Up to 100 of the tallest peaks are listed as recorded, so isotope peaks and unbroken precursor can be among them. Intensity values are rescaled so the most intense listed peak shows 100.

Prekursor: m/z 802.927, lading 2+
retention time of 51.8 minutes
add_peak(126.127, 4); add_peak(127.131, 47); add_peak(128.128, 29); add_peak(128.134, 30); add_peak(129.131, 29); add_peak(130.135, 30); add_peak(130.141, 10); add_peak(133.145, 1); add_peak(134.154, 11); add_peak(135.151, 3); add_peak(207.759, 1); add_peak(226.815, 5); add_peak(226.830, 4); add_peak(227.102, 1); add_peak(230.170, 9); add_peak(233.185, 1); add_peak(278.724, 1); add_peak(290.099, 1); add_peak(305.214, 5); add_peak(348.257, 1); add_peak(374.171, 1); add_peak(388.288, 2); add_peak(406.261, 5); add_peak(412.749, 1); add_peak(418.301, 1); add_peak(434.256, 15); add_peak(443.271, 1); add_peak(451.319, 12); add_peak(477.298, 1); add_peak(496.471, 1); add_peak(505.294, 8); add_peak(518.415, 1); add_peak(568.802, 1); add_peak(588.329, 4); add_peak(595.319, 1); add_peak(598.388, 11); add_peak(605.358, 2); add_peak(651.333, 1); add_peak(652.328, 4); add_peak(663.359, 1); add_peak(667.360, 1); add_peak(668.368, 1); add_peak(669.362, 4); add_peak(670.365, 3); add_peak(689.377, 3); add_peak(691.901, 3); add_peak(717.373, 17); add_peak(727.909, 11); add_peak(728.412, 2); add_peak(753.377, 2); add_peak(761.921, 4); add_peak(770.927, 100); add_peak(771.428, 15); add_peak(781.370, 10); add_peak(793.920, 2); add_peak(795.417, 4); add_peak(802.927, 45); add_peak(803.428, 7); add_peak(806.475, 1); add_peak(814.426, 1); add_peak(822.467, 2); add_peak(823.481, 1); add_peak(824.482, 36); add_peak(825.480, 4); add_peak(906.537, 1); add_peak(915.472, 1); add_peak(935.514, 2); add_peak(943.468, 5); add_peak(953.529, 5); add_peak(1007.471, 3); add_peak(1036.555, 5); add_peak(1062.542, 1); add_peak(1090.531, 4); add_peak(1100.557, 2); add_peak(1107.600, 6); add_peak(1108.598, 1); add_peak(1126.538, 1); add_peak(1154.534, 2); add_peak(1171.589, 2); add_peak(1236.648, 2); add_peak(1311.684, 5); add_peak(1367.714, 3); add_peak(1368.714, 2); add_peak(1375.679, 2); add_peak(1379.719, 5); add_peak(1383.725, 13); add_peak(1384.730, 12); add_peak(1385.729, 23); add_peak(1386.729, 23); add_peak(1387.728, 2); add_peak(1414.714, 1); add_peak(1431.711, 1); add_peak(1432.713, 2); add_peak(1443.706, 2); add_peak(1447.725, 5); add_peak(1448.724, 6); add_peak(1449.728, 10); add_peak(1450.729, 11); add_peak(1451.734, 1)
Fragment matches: y1 +K(tmtpro) = 451.319, y2 +F = 598.388, y4 +PE = 824.482, y4^2 = 412.749, y5 +E = 953.529, y6 +M(ox) = 1100.557, y7 +A = 1171.589, b1 +(tmtpro)-E = 434.256, b2 +A = 505.294, b3 +M(ox) = 652.328, b4 +E = 781.370, b6 +PE = 1007.471, b7 +F = 1154.534, y4-H2O = 806.475, y5-H2O = 935.514, y6-CH4SO = 1036.555, y7-CH4SO = 1107.600, b3-CH4SO = 588.329, b4-CH4SO = 717.373, b5-CH4SO = 814.426, b6-CH4SO = 943.468, b7-CH4SO = 1090.531, a1 = 406.261, a2 = 477.298, a4 = 753.377, a7 = 1126.538, precursor-CH4SO^2 = 770.927, precursor-H2O^2 = 793.920, precursor^2 = 802.927, PEF internal = 374.171, tag ion = 305.214, reporter ion = 126.127, reporter ion = 127.131, reporter ion = 128.128, reporter ion = 128.134, reporter ion = 129.131, reporter ion = 130.135, reporter ion = 130.141, reporter ion = 133.145, reporter ion = 134.154, reporter ion = 135.151, precursor-CH4SO^2 isotope = 771.428, precursor^2 isotope = 803.428, y4 isotope = 825.480, y7-CH4SO isotope = 1108.598
Ranking:
  (tmtpro)-EAM(ox)EPEFK(tmtpro) | high
Mods: a TMTpro tag on the N-terminus, oxidation on M3 and a TMTpro tag on K8
Elemental formula: C59[13C]14H115N11[15N]4O22S
Calculated monoisotopic mass: 1603.8413 Da
Matched intensity: 72%
Backbone bonds with an ion: 6 of 7
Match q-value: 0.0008
Neutral mass: 1603.839 Da
Residues whose order the peaks leave open: P5-E6

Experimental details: Digestion enzyme: trypsin. MS instrument: Orbitrap Fusion Lumos.